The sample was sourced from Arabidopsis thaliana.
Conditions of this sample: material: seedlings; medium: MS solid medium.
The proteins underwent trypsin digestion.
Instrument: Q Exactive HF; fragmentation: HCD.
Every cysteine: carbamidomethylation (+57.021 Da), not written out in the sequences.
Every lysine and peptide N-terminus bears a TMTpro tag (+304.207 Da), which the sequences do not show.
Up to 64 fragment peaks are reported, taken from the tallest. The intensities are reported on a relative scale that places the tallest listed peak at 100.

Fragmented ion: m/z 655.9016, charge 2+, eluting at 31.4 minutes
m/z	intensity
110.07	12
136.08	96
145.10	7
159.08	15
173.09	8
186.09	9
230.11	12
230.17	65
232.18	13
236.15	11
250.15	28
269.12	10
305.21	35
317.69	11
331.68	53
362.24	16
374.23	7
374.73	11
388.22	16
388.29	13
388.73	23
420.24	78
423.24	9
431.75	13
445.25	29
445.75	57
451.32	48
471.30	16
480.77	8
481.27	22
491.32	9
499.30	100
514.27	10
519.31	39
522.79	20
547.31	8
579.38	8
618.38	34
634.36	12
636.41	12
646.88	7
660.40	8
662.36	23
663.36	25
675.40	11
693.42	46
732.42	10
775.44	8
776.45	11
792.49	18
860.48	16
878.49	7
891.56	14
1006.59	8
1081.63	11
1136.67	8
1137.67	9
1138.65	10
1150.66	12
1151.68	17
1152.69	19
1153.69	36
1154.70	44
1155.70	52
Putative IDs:
#1 DVVGGQK	confident
Mods: only the fixed ones | Molecular formula: C45[13C]14H101N11[15N]4O17 | Calculated mass: 1309.7851 Da | Share of listed intensity explained: 26% | Bond coverage: 6 of 6 | Order taken from the database: none
Interpreted peaks: 305.21 is intact tag; 420.24 is b1; 451.32 is y1; 491.32 is a2; 519.31 is b2; 579.38 is y2; 618.38 is b3; 636.41 is y3; 675.40 is b4; 693.42 is y4; 732.42 is b5; 792.49 is y5; 860.48 is b6; 891.56 is y6